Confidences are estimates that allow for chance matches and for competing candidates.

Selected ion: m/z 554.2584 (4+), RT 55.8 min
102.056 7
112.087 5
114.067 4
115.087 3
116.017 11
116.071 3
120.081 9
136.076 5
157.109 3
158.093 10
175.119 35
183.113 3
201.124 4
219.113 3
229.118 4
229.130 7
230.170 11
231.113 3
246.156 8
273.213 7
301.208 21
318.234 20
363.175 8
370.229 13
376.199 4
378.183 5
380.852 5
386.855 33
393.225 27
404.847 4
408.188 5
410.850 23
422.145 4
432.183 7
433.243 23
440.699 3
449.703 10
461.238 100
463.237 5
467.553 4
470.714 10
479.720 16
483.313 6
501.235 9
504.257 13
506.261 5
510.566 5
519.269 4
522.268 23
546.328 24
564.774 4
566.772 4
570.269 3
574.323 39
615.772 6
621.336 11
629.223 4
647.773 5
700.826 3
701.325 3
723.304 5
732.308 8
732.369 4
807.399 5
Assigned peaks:
| m/z | ion |
|---|---|
| 461.238 | b2 |
| 574.323 | b3 |
| 175.119 | y1 |
| 393.225 | y3 |
| 546.328 | a3 |
| 522.268 | y4 |
| 433.243 | a2 |
| 301.208 | b1 |
| 504.257 | y4-H2O |
| 621.336 | y5 |
| 230.170 | tag ion |
| 158.093 | y1-NH3 |
| 120.081 | immonium F |
| 246.156 | y2 |
| 273.213 | a1 |
| 102.056 | immonium E |
| 229.130 | y2-NH3 |
| 807.399 | y7 |
| 112.087 | immonium R-NH3 |
| 136.076 | immonium Y |
| 376.199 | y3-NH3 |
| 732.369 | y6-H2O |
| 229.118 | internal-EV |
| 201.124 | internal-IS |
| 157.109 | y1-H2O |
| 183.113 | internal-IS-H2O |
| 219.113 | internal-FA |
Interpretation: (tmt)-AC(cam)LISM(ox)GYDLGEVEFAR plus a calcium ion in place of two protons (+37.947 Da), site not determined (90%)
Protein: Alpha-actinin-3 (Actn3, O88990)
Taxon: Mus musculus
Precursor neutral mass: 2213.004 Da

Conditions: The sample originates from Mus musculus. Sample conditions: strain: C57BL/6 background; material: tibialis anterior muscle; health: mixed: healthy and Duchenne muscular dystrophy models; time: 16 weeks of age; multiplexed genotypes: wild type, mdx, mdx52 (3 mice each); fraction: IEF fraction 26. Enzymatic digestion was performed using trypsin. The fragmentation method was HCD, and the measurements were made on Q Exactive.